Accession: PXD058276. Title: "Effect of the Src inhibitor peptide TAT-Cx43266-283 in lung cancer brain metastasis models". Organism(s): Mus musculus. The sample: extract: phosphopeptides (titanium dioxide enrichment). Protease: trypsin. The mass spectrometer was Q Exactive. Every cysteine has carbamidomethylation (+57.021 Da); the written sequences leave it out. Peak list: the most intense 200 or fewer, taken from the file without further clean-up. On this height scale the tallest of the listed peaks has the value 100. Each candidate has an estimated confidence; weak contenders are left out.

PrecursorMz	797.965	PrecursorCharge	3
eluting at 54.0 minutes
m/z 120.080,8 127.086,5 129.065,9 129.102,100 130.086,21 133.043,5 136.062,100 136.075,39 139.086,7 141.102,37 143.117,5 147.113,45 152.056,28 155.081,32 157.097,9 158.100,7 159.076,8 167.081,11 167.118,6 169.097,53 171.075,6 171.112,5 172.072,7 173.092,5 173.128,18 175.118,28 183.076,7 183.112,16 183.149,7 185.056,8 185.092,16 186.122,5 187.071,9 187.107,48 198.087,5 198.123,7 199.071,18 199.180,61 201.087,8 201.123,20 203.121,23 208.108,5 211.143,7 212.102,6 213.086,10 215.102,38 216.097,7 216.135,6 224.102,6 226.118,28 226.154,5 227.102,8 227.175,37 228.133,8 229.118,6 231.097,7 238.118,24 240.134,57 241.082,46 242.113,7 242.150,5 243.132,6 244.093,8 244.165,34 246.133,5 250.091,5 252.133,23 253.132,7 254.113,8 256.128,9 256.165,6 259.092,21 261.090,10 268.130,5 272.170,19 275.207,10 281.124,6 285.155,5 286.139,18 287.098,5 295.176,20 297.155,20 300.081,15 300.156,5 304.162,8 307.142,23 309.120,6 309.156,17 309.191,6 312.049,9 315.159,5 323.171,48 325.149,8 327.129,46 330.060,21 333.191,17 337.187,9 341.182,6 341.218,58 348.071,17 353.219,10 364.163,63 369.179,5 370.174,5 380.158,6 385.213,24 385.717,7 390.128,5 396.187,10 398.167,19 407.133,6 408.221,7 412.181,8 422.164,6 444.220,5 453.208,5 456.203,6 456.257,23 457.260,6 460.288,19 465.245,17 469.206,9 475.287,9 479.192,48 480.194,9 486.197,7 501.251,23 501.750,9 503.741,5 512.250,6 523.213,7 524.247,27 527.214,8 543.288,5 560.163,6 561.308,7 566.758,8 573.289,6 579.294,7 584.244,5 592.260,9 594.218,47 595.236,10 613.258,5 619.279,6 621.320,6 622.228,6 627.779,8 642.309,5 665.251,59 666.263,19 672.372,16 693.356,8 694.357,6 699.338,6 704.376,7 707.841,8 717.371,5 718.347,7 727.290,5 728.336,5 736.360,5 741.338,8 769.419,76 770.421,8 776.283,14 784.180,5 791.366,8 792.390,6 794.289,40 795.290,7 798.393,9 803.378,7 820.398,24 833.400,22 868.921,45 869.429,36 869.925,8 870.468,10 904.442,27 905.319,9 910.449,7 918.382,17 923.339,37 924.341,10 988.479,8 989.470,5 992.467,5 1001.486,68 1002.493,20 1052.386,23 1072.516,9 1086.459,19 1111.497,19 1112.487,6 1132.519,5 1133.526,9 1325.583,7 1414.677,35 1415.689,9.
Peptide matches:
- ILEGDNGLDS[+79.9663]DMEEEADDGCK, probability 99%
Matched intensity: 23%
Protein: Caspase activity and apoptosis inhibitor 1 (Caap1, Q8VDY9)
Taxon: Mus musculus
Measured neutral mass: 2390.873 Da
Order not shown by the fragments: E3-N6, G7-M12
Peak labels: 129.102 -> y1-H2O | 130.086 -> y1-NH3 | 133.043 -> imm C(cam) | 147.113 -> y1 | 199.180 -> a2 | 227.175 -> b2 | 231.097 -> y4-H2O 2+ | 285.155 -> NGL internal | 286.139 -> GLD internal | 287.098 -> GDN internal | 300.156 -> LEG internal | 307.142 -> y2 | 364.163 -> y3 | 479.192 -> y4 | 480.194 -> y4 isotope | 594.218 -> y5 | 642.309 -> b6 | 665.251 -> y6 | 776.283 -> y7-H2O | 794.289 -> y7 | 795.290 -> y7 isotope | 905.319 -> y8-H2O | 923.339 -> y8 | 924.341 -> y8 isotope | 1052.386 -> y9 | 1111.497 -> b11-H3PO4